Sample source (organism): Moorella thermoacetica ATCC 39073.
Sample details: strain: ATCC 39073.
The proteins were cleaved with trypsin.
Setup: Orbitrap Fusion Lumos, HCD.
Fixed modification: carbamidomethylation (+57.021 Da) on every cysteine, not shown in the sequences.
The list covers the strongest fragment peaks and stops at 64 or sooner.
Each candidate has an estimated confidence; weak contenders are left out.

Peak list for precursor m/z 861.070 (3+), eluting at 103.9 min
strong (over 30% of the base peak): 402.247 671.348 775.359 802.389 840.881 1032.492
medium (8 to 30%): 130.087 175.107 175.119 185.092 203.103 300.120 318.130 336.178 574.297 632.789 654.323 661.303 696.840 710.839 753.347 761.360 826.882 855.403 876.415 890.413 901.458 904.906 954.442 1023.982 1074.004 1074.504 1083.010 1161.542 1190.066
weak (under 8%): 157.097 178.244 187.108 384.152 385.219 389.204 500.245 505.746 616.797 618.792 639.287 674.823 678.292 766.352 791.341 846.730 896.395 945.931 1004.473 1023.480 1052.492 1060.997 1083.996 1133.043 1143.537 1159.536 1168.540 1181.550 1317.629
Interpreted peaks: 175.12 [y1]; 402.25 [y3]; 574.30 [y5]; 671.35 [y6]; 336.18 [y6(2+)]; 802.39 [y7]; 901.46 [y8]; 1032.49 [y9]; 1161.54 [y10]; 1317.63 [y12]; 791.34 [y14(2+)]; 904.91 [y16(2+)]; 954.44 [y17(2+)]; 1083.01 [y20(2+)]; 1190.07 [y22(2+)]; 203.10 [b2]; 318.13 [b3]; 385.22 [y3-17]; 654.32 [y6-17]; 1143.54 [y10-18]; 896.40 [y16-17(2+)]; 945.93 [y17-17(2+)]; 1023.48 [y19-18(2+)]; 1074.00 [y20-18(2+)]; 1074.50 [y20-17(2+)]; 1181.55 [y22-17(2+)]; 185.09 [b2-18]; 300.12 [b3-18]; 175.11 [a2]; 855.40 [precursor-17(3+)]; 157.10 [internal GV]; 384.15 [internal PGDN]; 1023.98 [y19-18(2+) iso1]
Candidate peptides:
- TTDVTGVVNLPEGVEMVMPGDNIR + a calcium ion in place of two protons (+37.947 Da) (site open): 0.90